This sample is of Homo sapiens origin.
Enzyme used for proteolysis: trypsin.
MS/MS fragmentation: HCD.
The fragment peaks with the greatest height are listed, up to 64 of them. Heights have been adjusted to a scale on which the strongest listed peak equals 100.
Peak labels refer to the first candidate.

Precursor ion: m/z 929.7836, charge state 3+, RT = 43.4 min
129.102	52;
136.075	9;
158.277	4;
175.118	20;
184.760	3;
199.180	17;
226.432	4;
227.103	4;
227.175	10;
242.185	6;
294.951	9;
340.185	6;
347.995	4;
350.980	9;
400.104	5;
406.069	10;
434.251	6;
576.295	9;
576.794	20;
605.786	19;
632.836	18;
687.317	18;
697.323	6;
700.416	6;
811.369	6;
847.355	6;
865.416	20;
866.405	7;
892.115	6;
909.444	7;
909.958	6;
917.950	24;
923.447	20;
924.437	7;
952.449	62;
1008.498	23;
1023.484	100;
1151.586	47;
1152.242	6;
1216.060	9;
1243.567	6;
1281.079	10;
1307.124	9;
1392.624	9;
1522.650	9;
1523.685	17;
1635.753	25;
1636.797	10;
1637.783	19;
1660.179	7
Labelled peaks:
m/z 175.118: y1 +R
m/z 434.251: y3 +MK
m/z 865.416: y7
m/z 952.449: y8 +S
m/z 1023.484: y9 +A
m/z 1151.586: y10 +K
m/z 576.295: y10 2+
m/z 632.836: y11 2+ +L
m/z 1008.498: y17 2+
m/z 1216.060: y21 2+
m/z 227.175: b2 +LL
m/z 1635.753: b14
m/z 917.950: b16 2+ +KA
m/z 909.444: b8-H2O
m/z 605.786: b11-H2O 2+
m/z 687.317: b12-H2O 2+
m/z 199.180: a2
m/z 923.447: precursor-H2O 3+
m/z 242.185: int. LK
m/z 136.075: imm Y
m/z 576.794: y10 2+ 13C
Best match: LLENADDREATYMLKASSQSEMKR via the M+1 peak
Certainty: moderate, 75%
Lower-ranked matches: LLEN(deam)ADDREATYMLKASSQSEMKR - very low, 10%
Source protein: Ephexin-1 (NGEF, Q8N5V2)